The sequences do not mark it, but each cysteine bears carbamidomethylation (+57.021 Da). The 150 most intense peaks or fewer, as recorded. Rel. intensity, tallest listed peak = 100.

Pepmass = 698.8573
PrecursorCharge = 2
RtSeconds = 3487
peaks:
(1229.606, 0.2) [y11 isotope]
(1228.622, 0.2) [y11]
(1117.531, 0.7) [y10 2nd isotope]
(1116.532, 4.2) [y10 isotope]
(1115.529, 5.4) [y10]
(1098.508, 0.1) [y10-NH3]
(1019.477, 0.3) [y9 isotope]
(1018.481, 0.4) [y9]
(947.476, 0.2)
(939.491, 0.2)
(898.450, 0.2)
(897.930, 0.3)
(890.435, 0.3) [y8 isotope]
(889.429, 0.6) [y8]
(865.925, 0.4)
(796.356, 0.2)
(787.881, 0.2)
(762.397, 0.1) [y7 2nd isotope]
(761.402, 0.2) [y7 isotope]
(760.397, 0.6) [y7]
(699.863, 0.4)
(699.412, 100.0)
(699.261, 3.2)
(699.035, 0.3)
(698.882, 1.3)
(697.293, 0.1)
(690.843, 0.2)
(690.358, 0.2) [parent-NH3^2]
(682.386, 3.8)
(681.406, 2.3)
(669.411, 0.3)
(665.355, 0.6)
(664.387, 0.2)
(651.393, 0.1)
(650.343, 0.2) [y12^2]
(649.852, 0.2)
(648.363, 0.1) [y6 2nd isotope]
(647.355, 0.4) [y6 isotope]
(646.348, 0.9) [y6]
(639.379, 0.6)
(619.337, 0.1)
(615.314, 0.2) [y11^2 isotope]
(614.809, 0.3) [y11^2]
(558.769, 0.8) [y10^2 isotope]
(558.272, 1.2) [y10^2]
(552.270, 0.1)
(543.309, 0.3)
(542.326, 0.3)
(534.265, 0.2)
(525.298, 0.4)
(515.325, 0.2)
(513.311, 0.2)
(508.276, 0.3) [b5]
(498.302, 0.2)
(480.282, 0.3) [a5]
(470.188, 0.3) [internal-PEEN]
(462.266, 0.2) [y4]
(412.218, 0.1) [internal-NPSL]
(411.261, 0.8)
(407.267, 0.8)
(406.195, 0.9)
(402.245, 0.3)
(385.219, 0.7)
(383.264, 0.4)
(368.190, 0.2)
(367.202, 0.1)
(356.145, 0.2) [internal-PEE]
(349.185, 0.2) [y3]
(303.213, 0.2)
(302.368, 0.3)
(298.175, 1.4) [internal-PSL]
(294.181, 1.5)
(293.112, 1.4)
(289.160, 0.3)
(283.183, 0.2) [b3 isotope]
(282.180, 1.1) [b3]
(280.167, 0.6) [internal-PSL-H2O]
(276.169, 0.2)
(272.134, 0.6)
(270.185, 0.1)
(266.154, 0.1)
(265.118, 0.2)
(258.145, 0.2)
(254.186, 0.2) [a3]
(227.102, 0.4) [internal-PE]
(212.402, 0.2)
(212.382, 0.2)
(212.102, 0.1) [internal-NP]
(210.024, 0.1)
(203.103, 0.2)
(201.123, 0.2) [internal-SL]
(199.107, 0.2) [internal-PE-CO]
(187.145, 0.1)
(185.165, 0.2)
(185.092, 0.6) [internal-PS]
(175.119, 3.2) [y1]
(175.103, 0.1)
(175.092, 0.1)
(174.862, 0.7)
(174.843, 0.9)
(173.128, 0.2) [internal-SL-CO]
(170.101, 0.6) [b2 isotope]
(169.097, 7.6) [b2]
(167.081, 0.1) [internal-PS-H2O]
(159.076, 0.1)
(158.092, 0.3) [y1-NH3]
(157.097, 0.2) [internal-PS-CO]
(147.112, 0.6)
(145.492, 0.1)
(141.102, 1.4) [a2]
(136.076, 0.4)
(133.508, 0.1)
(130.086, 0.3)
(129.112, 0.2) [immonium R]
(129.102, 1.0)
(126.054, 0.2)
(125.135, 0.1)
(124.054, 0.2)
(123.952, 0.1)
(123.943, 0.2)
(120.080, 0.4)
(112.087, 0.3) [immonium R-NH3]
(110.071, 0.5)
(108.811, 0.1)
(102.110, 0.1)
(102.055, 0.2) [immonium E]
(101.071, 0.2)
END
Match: PAIPEENPSLSSR (confidence 0.99)
PTMs: none
Molecular formula: C59H97N17O22
Calculated mass: 1395.6994 Da
Intensity explained: 22%
Bonds covered: 10 of 12
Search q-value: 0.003
Measured neutral mass: 1395.700 Da
Specificity: one end was not made by the enzyme
Order not fixed by the main ion series: P8-S9

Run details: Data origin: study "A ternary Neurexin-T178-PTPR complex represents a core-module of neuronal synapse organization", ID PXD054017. The study covers Mus musculus and Rattus norvegicus. Conditions of this sample: material: brain membrane fraction; treatment: none (input membranes); method: Q Exactive HF-X, HCD top25. For digestion, trypsin was used. Fragmentation: HCD.